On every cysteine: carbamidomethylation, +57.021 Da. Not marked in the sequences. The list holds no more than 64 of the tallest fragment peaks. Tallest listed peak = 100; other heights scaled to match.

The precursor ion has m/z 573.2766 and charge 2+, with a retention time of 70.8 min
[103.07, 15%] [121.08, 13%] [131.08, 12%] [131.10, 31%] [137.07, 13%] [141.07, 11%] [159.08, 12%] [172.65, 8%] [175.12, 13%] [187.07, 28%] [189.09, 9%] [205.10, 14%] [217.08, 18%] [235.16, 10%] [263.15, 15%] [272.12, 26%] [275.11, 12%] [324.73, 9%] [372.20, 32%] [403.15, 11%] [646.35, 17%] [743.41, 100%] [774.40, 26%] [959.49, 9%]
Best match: ADDTPAELASR
Confidence: very likely
PTMs: none
Chemical formula: C46H76N14O20
Theoretical neutral mass: 1144.5360 Da
Precursor error: +2.3 ppm
Share of listed intensity explained: 54%
Cleavages seen: 4 of 10
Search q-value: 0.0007
Measured neutral mass: 1144.539 Da
Ion assignments: 159.08 [a2], 175.12 [y1], 187.07 [b2], 189.09 [internal DT-CO], 217.08 [internal DT], 372.20 [y7 2+], 403.15 [b4], 646.35 [y6], 743.41 [y7], 959.49 [y9]

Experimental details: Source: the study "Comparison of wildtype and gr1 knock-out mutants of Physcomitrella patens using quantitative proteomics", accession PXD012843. The sample under study is from Physcomitrium patens. Enzymatic digestion was performed using trypsin. The peptide ions were fragmented by HCD; the mass spectrometer was Q Exactive.